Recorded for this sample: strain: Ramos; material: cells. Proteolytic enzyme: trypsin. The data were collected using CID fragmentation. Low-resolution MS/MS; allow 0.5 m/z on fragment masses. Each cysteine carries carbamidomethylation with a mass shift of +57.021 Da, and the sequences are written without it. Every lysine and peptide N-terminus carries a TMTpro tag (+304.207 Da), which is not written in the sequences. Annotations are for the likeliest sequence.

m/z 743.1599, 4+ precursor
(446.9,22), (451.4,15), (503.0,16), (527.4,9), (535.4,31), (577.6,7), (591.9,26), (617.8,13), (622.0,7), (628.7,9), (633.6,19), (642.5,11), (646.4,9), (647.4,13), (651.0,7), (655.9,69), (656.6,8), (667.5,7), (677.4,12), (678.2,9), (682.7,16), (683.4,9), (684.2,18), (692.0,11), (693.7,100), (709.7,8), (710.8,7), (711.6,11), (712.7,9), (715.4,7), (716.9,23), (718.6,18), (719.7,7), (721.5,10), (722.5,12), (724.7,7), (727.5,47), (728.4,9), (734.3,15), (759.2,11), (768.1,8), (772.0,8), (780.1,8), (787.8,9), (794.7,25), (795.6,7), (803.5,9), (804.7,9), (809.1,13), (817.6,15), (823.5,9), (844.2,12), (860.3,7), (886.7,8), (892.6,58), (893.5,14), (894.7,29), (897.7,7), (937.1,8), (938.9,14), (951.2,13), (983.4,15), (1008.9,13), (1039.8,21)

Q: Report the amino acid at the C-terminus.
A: Lysine (K).

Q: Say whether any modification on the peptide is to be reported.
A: None to report.

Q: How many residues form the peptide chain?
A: Number of residues: 21.

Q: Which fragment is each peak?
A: 451.4 y1 | 667.5 y3 | 892.6 y5 | 759.2 y10++ | 794.7 y11++ | 844.2 y12++ | 894.7 y13++ | 951.2 y14++ | 1008.9 y15++ | 647.4 b3 | 817.6 b5 | 535.4 b7++ | 591.9 b8++ | 642.5 b9++ | 692.0 b10++ | 727.5 b11++ | 809.1 b12++ | 983.4 b15++ | 655.9 b15+++ | 1039.8 b16++ | 693.7 b16+++ | 893.5 y5 isotope

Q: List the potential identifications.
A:
1. NLDAVHDITVAYPHNIPQSEK (99%)

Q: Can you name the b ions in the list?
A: b3, b5, b7, b8, b9, b10, b11, b12, b15 and b16.

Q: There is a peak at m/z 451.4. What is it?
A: The peak at m/z 451.4 is the ion y1, which here means the last residue (K), charge 1+.